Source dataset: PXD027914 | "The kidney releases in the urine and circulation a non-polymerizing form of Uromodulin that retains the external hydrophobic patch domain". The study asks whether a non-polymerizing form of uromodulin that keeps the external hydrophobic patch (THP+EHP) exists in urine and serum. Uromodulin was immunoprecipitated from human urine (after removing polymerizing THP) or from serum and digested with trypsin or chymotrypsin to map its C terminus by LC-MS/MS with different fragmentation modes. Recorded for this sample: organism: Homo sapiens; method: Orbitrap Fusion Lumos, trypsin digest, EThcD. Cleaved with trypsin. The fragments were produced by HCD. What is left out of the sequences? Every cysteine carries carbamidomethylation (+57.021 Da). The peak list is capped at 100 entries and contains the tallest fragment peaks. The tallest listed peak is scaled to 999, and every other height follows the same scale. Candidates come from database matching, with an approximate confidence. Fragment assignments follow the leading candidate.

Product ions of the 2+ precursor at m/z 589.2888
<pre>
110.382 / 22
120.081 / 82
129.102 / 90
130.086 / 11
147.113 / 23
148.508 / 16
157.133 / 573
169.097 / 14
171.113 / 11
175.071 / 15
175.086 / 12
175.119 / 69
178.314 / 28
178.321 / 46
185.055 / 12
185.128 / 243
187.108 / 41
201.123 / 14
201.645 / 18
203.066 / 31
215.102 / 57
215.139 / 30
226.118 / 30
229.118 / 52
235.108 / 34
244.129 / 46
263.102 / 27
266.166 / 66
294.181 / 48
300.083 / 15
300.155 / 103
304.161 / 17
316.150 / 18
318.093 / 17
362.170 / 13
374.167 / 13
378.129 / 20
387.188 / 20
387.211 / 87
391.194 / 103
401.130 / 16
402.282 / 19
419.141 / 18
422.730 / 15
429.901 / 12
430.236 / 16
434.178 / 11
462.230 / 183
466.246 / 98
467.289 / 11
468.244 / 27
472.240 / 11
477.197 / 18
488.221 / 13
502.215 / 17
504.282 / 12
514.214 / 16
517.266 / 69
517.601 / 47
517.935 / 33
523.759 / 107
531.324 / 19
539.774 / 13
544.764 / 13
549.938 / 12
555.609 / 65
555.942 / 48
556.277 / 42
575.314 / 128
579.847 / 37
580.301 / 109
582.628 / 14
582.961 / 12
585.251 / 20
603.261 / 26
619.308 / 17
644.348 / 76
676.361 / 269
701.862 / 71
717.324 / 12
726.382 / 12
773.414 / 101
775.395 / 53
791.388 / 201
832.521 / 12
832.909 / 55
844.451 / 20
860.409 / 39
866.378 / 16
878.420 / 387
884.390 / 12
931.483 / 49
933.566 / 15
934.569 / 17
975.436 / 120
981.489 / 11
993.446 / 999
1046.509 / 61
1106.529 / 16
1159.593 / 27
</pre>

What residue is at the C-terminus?
The residue is arginine (R).

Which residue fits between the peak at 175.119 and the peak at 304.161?
A gap of 129.042 fits glutamate (E), residue mass 129.043.

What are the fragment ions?
175.119,y1+
304.161,y2+
391.194,y3+
462.230,y4+
575.314,y5+
676.361,y6+
791.388,y7+
878.420,y8+
993.446,y9+
1106.529,y10+
185.128,b2+
300.155,b3+
387.188,b4+
502.215,b5+
603.261,b6+
374.167,y3-NH3+
860.409,y8-H2O+
975.436,y9-H2O+
488.221,y9-H2O++
544.764,y10-H2O++
585.251,b6-H2O+
157.133,a2+
175.071,int DS-CO
185.055,int DS-H2O
201.123,int LD-CO
203.066,int DS
215.139,int TL
229.118,int LD
300.083,int DSD-H2O
316.150,int LDS
318.093,int DSD
419.141,int DSDT

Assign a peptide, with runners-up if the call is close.
ALDSDTLASER
Confidence: firm
Other candidates: none